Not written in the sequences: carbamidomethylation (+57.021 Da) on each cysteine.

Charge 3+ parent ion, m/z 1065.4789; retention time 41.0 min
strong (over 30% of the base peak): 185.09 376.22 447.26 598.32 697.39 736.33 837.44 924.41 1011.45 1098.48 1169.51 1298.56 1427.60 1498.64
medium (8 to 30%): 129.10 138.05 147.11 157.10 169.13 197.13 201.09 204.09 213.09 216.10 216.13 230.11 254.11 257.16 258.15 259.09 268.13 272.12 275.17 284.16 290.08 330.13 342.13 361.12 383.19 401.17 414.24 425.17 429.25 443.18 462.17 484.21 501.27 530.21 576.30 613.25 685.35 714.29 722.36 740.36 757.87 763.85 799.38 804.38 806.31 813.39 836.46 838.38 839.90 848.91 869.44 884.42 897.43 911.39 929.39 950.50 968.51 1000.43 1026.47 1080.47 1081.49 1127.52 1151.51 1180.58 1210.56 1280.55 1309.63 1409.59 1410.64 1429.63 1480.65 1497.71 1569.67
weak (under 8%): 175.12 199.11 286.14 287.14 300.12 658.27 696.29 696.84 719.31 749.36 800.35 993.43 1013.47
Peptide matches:
- VPSPTSKPSSPDETSQAAEEASSSTCEATQK: 99%
Modifications: only the fixed ones | Chemical formula: C128H208N36O57S | Monoisotopic mass: 3193.4205 Da | Precursor mass error: -1.8 ppm | Matched intensity: 81% | Bond coverage: 21 of 30 | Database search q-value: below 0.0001 | Protein match: Serine/threonine-protein phosphatase PGAM5, mitochondrial (TGME49_222910, S8GJQ9) | Residues: 124-154 | Organism: Toxoplasma gondii | Order not fixed by the main ion series: V1-P2, P4-K7, P8-S10, P11-D12, T14-S15, S24-T25
Peaks accounted for:
| m/z | ion |
|---|---|
| 147.11 | y1 |
| 275.17 | y2 |
| 376.22 | y3 |
| 447.26 | y4 |
| 576.30 | y5 |
| 736.33 | y6 |
| 924.41 | y8 |
| 1011.45 | y9 |
| 1098.48 | y10 |
| 1169.51 | y11 |
| 1298.56 | y12 |
| 1427.60 | y13 |
| 1498.64 | y14 |
| 1569.67 | y15 |
| 197.13 | b2 |
| 284.16 | b3 |
| 697.39 | b7 |
| 968.51 | b10 |
| 1180.58 | b12 |
| 1309.63 | b13 |
| 1497.71 | b15 |
| 749.36 | b15²⁺ |
| 813.39 | b16²⁺ |
| 848.91 | b17²⁺ |
| 884.42 | b18²⁺ |
| 1013.47 | b20²⁺ |
| 129.10 | y1-H2O |
| 257.16 | y2-H2O |
| 258.15 | y2-NH3 |
| 429.25 | y4-H2O |
| 719.31 | y6-NH3 |
| 993.43 | y9-H2O |
| 1080.47 | y10-H2O |
| 1151.51 | y11-H2O |
| 1280.55 | y12-H2O |
| 1409.59 | y13-H2O |
| 950.50 | b10-H2O |
| 696.84 | b14-H2O²⁺ |
| 740.36 | b15-H2O²⁺ |
| 804.38 | b16-H2O²⁺ |
| 839.90 | b17-H2O²⁺ |
| 169.13 | a2 |
| 157.10 | int. PS-CO |
| 185.09 | int. PS |
| 199.11 | int. PT |
| 201.09 | int. AE |
| 213.09 | int. PD |
| 216.10 | int. SQ |
| 216.13 | int. SK |
| 230.11 | int. TQ |
| 254.11 | int. PSS-H2O |
| 259.09 | int. EE |
| 268.13 | int. SPT-H2O |
| 272.12 | int. PSS |
| 286.14 | int. SPT |
| 287.14 | int. SQA |
| 290.08 | int. CE |
| 300.12 | int. SPD |
| 330.13 | int. AEE |
| 342.13 | int. PDE |
| 361.12 | int. CEA |
| 383.19 | int. PSPT |
| 401.17 | int. AAEE |
| 414.24 | int. PTSK |
| 443.18 | int. PDET |
| 462.17 | int. TCEA |
| 484.21 | int. PSSPD |
| 530.21 | int. PDETS |
| 598.32 | int. PSPTSK |
| 613.25 | int. PSSPDE |
| 658.27 | int. PDETSQ |

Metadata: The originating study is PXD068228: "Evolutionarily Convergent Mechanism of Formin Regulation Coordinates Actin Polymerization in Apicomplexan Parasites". The material is from Toxoplasma gondii ME49. Recorded for this sample: strain: ME49; extract: in-gel tryptic digest. Digestion enzyme: trypsin. Spectra from Orbitrap Eclipse.